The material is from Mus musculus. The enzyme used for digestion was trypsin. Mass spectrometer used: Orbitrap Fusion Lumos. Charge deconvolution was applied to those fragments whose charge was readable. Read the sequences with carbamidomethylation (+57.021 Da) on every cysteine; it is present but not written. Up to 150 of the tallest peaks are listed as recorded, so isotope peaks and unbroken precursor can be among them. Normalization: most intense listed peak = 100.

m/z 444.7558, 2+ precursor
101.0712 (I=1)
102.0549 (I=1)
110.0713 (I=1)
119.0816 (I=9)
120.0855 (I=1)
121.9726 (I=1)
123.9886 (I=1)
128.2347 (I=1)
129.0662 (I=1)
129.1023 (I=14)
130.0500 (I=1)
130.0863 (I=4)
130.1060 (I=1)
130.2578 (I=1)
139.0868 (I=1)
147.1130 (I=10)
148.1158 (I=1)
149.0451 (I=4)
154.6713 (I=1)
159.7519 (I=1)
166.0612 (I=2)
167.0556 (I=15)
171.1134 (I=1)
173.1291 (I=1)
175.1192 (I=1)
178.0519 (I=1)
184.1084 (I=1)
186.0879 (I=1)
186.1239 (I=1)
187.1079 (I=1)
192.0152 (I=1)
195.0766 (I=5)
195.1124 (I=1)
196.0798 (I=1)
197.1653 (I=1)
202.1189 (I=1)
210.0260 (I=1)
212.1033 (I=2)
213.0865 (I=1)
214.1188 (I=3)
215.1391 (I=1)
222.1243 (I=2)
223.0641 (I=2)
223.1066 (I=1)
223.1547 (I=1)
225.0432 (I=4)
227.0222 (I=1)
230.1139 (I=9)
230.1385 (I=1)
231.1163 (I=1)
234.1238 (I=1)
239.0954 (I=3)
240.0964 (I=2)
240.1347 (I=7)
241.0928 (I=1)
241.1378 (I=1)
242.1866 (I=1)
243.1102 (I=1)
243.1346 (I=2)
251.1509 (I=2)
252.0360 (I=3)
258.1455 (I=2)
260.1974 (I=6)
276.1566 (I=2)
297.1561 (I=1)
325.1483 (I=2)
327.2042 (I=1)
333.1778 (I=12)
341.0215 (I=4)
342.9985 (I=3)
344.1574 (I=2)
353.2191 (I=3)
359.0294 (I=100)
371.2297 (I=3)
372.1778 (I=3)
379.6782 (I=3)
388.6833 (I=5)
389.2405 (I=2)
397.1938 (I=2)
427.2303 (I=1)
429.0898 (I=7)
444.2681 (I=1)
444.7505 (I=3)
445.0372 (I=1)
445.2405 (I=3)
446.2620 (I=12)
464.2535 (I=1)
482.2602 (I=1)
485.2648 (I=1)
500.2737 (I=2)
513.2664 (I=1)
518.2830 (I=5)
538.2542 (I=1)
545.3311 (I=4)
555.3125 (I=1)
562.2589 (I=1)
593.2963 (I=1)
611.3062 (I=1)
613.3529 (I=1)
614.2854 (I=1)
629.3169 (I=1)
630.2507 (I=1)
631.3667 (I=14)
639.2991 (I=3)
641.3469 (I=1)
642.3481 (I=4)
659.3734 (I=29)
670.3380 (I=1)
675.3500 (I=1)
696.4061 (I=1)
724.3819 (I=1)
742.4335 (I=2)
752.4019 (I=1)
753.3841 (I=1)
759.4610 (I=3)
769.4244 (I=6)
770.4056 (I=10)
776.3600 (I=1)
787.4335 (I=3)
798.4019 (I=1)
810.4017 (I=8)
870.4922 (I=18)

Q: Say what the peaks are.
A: 147.1130 is y1 +K | 260.1974 is y2 +L | 389.2405 is y3 +E | 518.2830 is y4 +E | 631.3667 is y5 +L | 759.4610 is y6 +K | 258.1455 is b2 +EK | 371.2297 is b3 +L | 500.2737 is b4 +E | 629.3169 is b5 +E | 129.1023 is y1-18 | 130.0863 is y1-17 | 242.1866 is y2-18 | 613.3529 is y5-18 | 742.4335 is y6-17 | 240.1347 is b2-18 | 353.2191 is b3-18 | 482.2602 is b4-18 | 611.3062 is b5-18 | 724.3819 is b6-18 | 102.0549 is a1 | 130.1060 is y1-18 M+1 | 148.1158 is y1 M+1 | 241.1378 is b2-18 M+1

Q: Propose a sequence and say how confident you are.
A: {"EKLEELK": 0.99}

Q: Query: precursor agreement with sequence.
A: The calculated value is m/z 444.7555, and the resulting error is +0.7 ppm.

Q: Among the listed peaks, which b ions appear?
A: b2, b3, b4 and b5.